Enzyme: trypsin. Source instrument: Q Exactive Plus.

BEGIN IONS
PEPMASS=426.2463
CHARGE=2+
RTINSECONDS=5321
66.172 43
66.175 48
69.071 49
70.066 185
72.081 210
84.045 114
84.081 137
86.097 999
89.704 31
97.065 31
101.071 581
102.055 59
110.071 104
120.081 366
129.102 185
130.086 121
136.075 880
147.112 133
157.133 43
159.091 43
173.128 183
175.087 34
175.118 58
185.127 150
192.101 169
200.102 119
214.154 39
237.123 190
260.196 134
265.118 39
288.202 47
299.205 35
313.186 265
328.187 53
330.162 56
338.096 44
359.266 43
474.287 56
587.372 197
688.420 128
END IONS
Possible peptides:
1. YTLDVLK (confidence 0.99)
Elemental formula: C40H66N8O12
Explained intensity: 56%
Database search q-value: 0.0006
Measured neutral mass: 850.478 Da
Residues the ladder does not order: none
Fragment matches:
72.081 → Imm-V
84.081 → Imm-K-NH3
86.097 → Imm-L/I
129.102 → y1-H2O+
130.086 → y1-NH3+
136.075 → Imm-Y
147.112 → y1+
237.123 → a2+
260.196 → y2+
265.118 → b2+
328.187 → internal LDV
330.162 → internal TLD
359.266 → y3+
474.287 → y4+
587.372 → y5+
688.420 → y6+